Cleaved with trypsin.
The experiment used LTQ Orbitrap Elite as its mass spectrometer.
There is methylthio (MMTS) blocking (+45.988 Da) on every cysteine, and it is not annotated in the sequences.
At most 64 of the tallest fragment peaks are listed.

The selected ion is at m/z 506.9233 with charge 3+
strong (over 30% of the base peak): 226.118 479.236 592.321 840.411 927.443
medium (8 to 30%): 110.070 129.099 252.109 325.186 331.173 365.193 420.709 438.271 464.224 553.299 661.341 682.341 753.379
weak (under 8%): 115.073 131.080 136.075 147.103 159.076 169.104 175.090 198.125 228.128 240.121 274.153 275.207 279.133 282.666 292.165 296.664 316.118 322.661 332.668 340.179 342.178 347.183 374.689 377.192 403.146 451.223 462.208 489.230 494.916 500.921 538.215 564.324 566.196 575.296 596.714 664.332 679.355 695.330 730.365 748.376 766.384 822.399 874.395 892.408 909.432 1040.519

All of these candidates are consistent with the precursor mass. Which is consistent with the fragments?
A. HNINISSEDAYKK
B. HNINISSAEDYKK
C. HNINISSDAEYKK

Option: B; peptide: HNINISSAEDYKK. b and y ions with a match: 18 for A, 20 for B and 18 for C.

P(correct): 0.99
Peaks accounted for:
* 110.070 = immonium H
* 131.080 = internal-SA-CO
* 136.075 = immonium Y
* 159.076 = internal-SA
* 240.121 = b4++
* 252.109 = b2
* 275.207 = y2
* 292.165 = internal-YK
* 296.664 = b5++
* 331.173 = b6-H2O++
* 332.668 = y5-H2O++
* 340.179 = b6++
* 342.178 = internal-NIN
* 347.183 = b3-H2O
* 365.193 = b3
* 374.689 = b7-H2O++
* 377.192 = y6++
* 403.146 = internal-SAED
* 420.709 = y7++
* 438.271 = y3
* 462.208 = b4-NH3
* 464.224 = y8++
* 479.236 = b4
* 500.921 = prec-H2O+++
* 553.299 = y4
* 564.324 = a5
* 575.296 = b5-NH3
* 592.321 = b5
* 661.341 = b6-H2O
* 664.332 = y5-H2O
* 679.355 = b6
* 682.341 = y5
* 748.376 = b7-H2O
* 753.379 = y6
* 766.384 = b7
* 822.399 = y7-H2O
* 840.411 = y7
* 909.432 = y8-H2O
* 927.443 = y8
* 1040.519 = y9